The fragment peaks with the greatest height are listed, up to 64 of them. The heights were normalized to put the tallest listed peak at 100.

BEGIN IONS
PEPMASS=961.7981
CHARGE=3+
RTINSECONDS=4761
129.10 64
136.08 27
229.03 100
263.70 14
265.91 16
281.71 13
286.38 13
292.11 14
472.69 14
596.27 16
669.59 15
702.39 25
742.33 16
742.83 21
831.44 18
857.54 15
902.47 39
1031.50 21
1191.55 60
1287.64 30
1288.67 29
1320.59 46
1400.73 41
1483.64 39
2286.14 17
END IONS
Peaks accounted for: [(702.39, "y6"), (831.44, "y7"), (902.47, "y8"), (1031.50, "y9"), (1191.55, "y10"), (596.27, "y10++"), (1320.59, "y11"), (1483.64, "y12"), (742.33, "y12++"), (857.54, "b7"), (1287.64, "b11"), (1400.73, "b12"), (136.08, "imm(Y)"), (742.83, "y12++ iso1")]
Top candidate: KIFNIQLEDEGIYEC[Carbamidomethyl]EAENIRGKD
Chance of being right: 90%
Modified residues: carbamidomethylation on C15; Formula: C124H195N33O44S; Calculated mass: 2882.3756 Da; Mass error: -1.1 ppm; From protein: Contactin-1 (CNTN1, Q12860); Protein's organism: Homo sapiens

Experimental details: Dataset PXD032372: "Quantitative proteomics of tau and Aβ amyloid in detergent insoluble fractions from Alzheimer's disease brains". The material is from Homo sapiens. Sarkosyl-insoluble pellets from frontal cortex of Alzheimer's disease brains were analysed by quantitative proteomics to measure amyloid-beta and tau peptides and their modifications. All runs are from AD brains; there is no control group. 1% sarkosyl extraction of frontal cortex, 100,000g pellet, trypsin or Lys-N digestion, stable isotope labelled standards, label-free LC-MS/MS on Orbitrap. Sample conditions: material: frontal cortex; clinical group: Alzheimer's disease. Proteins were cut into peptides with Lys-N. MS/MS on Orbitrap Eclipse, fragmentation by HCD.